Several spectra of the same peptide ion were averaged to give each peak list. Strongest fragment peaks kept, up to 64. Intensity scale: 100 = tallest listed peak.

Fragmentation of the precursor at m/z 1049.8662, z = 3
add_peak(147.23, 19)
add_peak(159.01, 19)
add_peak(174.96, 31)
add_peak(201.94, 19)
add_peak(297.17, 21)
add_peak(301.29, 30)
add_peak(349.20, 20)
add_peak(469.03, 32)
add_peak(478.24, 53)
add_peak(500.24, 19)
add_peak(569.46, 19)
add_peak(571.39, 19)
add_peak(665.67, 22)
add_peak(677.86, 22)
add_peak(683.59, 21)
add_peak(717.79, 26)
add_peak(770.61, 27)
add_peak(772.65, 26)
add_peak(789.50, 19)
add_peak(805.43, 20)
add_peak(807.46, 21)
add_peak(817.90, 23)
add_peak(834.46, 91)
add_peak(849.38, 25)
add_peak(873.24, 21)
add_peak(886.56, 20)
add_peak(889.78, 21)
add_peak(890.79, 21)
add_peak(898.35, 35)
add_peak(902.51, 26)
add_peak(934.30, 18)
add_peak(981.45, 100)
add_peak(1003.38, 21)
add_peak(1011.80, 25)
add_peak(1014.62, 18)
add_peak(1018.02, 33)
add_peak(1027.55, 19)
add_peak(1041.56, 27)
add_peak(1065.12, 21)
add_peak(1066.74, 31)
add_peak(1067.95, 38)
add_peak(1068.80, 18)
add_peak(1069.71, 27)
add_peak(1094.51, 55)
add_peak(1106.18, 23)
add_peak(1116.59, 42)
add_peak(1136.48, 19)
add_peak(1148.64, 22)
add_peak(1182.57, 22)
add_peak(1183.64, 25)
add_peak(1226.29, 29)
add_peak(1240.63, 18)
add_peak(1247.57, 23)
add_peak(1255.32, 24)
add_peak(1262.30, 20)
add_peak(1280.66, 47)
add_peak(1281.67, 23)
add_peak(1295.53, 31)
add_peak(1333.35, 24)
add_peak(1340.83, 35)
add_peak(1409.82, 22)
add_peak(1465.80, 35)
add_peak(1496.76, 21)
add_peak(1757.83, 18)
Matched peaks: 981.45 is y(9), 834.46 is y(8), 1094.51 is y(10), 478.24 is y(4), 1280.66 is y(11), 1465.80 is y(13), 174.96 is y(1), 1041.56 is a(9), 849.38 is b(7), 1281.67 is y(11) isotope, 1148.64 is b(19)-H2O 2+, 890.79 is y(16) 2+, 159.01 is imm. W, 1027.55 is b(17) 2+, 934.30 is b(16) 2+
Possible peptides:
- YFEKPIAGYWINSIGQWLFGANNFGVR | 0.99
Mods: none
Monoisotopic mass: 3146.5767 Da
Intensity explained: 33%
Cleavages seen: 9 of 26
From protein: Undecaprenyl phosphate-alpha-4-amino-4-deoxy-L-arabinose arabinosyl transferase (arnT, P76473)
Organism: Escherichia coli
Residues the ladder does not order: Y1-A7, G8-I11, N12-I14, G15-Q16, G20-N23, F24-V26

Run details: The specimen is from Escherichia coli. For these spectra the fragmentation method was HCD. Fragment m/z values are accurate only to about 0.5.